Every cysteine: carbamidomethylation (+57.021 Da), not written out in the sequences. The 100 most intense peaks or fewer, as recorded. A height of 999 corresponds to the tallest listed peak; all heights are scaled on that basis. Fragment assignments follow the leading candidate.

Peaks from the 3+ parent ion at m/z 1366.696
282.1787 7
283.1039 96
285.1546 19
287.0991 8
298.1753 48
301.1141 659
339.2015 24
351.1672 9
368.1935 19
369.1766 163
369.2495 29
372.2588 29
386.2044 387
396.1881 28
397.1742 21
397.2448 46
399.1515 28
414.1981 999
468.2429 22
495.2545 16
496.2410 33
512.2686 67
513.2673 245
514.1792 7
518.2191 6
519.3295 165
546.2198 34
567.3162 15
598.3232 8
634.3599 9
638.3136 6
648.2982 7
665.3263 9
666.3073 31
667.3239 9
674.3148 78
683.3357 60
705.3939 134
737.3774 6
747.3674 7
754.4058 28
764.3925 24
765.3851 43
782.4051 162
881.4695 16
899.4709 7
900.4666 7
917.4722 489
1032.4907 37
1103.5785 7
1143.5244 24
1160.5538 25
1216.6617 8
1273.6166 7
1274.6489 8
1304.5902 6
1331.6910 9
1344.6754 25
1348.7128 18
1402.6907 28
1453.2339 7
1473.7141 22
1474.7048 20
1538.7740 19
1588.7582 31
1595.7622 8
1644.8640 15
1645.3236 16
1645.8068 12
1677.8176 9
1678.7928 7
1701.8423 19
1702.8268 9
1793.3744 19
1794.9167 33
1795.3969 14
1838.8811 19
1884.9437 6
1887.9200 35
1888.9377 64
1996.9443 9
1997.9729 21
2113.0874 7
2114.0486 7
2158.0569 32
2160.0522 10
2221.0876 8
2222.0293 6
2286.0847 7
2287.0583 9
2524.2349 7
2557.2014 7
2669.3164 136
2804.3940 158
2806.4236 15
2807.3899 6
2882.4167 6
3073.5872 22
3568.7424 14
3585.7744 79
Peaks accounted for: 372.2588 -> y3 +KPK, 519.3295 -> y4 +F, 634.3599 -> y5 +D, 705.3939 -> y6 +A, 917.4722 -> y8 +PD, 1032.4907 -> y9 +D, 1160.5538 -> y10 +Q, 1273.6166 -> y11 +I, 1344.6754 -> y12 +A, 1473.7141 -> y13 +E, 1588.7582 -> y14 +D, 1701.8423 -> y15 +L, 1838.8811 -> y16 +H, 1996.9443 -> y18 +SA, 2804.3940 -> y26, 1402.6907 -> y26 2+, 3585.7744 -> y34, 1793.3744 -> y34 2+, 301.1141 -> b3 +(ac)-SGN, 414.1981 -> b4 +I, 513.2673 -> b5 +V, 899.4709 -> y8-H2O, 1143.5244 -> y10-NH3, 2221.0876 -> y20-NH3, 3568.7424 -> y34-NH3, 283.1039 -> b3-H2O, 396.1881 -> b4-H2O, 397.1742 -> b4-NH3, 495.2545 -> b5-H2O, 496.2410 -> b5-NH3, 2807.3899 -> b28-H2O, 386.2044 -> a4, 282.1787 -> internal PIA, 285.1546 -> internal GNI, 287.0991 -> internal DGN, 298.1753 -> internal PSI, 339.2015 -> internal PIAG, 368.1935 -> internal GNVP, 397.2448 -> internal IVPS, 399.1515 -> internal DPDA, 512.2686 -> internal PSIVD, 546.2198 -> internal PDADF, 674.3148 -> internal PDADFK, 900.4666 -> y8-H2O isotope, 1474.7048 -> y13 isotope
Shortlist:
#1 (ac)-SGNIVPSIVDGNVPIAGLDQLSAHLDEAIQDPDADFKPK - 0.90
Chemical formula: C180H285N47O62
Monoisotopic mass: 4097.0593 Da
Matched intensity: 77%
Cleavages seen: 18 of 38
Order not fixed by the main ion series: S1-N3, P6-V13, P14-L21, S22-A23, P32-D33, K37-K39

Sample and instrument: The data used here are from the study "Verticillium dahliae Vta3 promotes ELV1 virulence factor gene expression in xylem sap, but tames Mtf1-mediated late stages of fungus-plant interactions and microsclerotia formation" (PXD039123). Taxonomy: Verticillium dahliae JR2. Experimental condition: strain: JR2; material: mycelium; medium: potato dextrose medium; time: 5 days growth; extract: GFP-Trap pull-down eluate. Digestion: trypsin. The instrument in this experiment was Q Exactive HF. Peaks come from MaxQuant's processed lists, in which most multiply charged fragments are given as 1+.